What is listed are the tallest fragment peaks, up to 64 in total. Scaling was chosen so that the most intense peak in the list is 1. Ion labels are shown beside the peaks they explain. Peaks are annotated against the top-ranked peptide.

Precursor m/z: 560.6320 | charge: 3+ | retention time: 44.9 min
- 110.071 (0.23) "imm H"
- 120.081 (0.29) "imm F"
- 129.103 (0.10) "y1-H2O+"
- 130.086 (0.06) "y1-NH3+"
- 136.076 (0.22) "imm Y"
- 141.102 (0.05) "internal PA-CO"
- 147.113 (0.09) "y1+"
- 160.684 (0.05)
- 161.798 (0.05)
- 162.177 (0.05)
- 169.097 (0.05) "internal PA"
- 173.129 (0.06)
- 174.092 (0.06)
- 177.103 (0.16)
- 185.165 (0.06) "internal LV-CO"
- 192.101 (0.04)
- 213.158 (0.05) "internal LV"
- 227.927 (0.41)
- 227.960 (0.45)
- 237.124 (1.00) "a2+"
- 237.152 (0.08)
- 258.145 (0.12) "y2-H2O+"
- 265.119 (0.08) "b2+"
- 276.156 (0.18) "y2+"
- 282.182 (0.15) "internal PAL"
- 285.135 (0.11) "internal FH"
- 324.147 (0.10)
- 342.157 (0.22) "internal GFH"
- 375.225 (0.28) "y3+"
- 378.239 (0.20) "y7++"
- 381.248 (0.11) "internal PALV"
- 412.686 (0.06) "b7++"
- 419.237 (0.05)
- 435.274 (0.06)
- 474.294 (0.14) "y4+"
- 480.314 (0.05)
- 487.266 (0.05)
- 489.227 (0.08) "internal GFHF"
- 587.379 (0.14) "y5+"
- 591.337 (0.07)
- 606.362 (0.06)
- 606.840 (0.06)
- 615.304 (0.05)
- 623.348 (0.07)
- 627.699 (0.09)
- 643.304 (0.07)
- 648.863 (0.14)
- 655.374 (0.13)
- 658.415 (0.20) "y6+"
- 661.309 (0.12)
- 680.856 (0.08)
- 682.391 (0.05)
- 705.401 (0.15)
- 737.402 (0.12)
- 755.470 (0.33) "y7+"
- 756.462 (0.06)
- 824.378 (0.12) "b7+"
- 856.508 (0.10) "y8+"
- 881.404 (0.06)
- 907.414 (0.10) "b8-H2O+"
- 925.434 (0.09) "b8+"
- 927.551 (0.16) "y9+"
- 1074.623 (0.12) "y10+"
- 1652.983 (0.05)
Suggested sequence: TYGFHFATPALVVEK 99%
Molecular formula: C81H118N18O21 | Mass error: +1.4 ppm | Matched intensity: 63% | Bonds covered: 11 of 14 | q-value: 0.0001 | Neutral mass: 1678.874 Da | Order taken from the database: T1-Y2, G3-H5

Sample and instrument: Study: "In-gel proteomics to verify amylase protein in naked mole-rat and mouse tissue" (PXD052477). Organisms in this study: Mus musculus and Heterocephalus glaber. Sample conditions: extract: in-gel tryptic digest. Proteolytic enzyme: trypsin. Acquisition: HCD on Orbitrap Exploris 480.